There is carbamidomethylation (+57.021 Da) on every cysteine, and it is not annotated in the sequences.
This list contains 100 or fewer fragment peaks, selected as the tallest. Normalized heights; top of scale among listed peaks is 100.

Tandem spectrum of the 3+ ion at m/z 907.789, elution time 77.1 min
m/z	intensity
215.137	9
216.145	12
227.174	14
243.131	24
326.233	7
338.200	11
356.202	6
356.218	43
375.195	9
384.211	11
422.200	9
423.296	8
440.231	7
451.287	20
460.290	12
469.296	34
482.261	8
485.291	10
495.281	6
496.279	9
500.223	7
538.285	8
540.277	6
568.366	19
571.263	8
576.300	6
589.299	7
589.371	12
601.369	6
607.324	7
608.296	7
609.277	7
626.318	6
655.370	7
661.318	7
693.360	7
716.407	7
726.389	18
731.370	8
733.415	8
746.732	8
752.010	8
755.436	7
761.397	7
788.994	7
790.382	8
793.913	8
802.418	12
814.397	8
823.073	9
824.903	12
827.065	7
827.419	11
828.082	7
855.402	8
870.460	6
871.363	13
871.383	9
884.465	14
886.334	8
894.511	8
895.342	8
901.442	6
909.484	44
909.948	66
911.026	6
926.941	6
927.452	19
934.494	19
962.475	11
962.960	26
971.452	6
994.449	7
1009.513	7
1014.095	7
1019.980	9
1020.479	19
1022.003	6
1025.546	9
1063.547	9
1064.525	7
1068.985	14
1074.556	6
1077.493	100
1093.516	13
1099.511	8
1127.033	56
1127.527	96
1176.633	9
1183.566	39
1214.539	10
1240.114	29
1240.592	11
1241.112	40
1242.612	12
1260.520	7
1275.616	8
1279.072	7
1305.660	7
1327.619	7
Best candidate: EIILVDDASVDEYLHDKLDEYVK 90%
Modified residues: none
Share of listed intensity explained: 41%
Cleavages seen: 9 of 22
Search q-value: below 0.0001
Observed mass: 2720.345 Da
What each peak is: {"a2": 215.137, "b2": 243.131, "b3": 356.218, "y6-NH3²⁺": 375.195, "b4-H2O": 451.287, "b4": 469.296, "y4": 538.285, "b5": 568.366, "y13-H2O²⁺": 824.903, "y15²⁺": 926.941, "y16²⁺": 962.475, "y8": 1009.513, "y17²⁺": 1019.980, "y17²⁺ isotope": 1020.479, "y18-NH3²⁺": 1068.985, "y18²⁺": 1077.493, "y19²⁺": 1127.033, "y19²⁺ isotope": 1127.527, "y20²⁺": 1183.566, "y21²⁺": 1240.114, "y10-NH3": 1242.612}

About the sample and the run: Taxonomy: Homo sapiens. The sample: material: esophagogastric junction tissue. Proteins were subjected to digestion with trypsin. Tandem mass spectra were obtained on autoflex.